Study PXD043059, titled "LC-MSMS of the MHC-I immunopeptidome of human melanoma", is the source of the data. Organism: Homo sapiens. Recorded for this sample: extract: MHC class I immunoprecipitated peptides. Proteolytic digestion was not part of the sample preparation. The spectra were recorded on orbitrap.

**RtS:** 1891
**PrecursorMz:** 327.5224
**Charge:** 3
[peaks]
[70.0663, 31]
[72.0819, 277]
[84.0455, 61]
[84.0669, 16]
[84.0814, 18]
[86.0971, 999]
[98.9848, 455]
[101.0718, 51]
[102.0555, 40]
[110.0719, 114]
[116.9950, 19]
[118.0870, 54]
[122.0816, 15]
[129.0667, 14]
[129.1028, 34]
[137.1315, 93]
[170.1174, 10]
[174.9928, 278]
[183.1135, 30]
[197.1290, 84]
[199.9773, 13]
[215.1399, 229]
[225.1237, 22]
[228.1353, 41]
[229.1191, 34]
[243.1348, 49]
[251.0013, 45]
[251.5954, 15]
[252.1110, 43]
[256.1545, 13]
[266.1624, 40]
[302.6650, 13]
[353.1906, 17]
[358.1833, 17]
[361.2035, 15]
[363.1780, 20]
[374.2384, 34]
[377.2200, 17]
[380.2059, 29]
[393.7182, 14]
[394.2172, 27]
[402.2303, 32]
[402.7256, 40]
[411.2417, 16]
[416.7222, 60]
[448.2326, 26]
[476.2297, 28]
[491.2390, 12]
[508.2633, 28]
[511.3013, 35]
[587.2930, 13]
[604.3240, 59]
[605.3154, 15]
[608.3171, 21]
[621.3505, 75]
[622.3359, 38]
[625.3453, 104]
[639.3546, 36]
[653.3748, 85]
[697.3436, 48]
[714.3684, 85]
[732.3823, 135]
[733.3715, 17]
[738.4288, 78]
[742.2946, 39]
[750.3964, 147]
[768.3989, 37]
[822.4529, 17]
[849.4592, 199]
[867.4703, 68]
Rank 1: IEINHKQV - secure
Elemental formula: C43H73N13O13
Error: +0.3 ppm
Backbone bonds with an ion: 6 of 7
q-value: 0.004
Protein's organism: Homo sapiens
Observed mass: 979.545 Da
Fragment annotation:
72.0819  imm. V
84.0455  imm. E-H2O
84.0814  imm. K-NH3
86.0971  imm. L/I
101.0718  imm. Q
102.0555  imm. E
110.0719  imm. H
118.0870  y1
215.1399  a2
225.1237  b2-H2O
228.1353  y2-H2O
229.1191  y2-NH3
243.1348  b2
252.1110  NH internal
256.1545  y4++
266.1624  HK internal
361.2035  y6-NH3++
374.2384  y3
380.2059  NHK internal
508.2633  NHKQ internal
511.3013  y4
608.3171  y5-NH3
625.3453  y5
738.4288  y6
849.4592  y7-H2O
867.4703  y7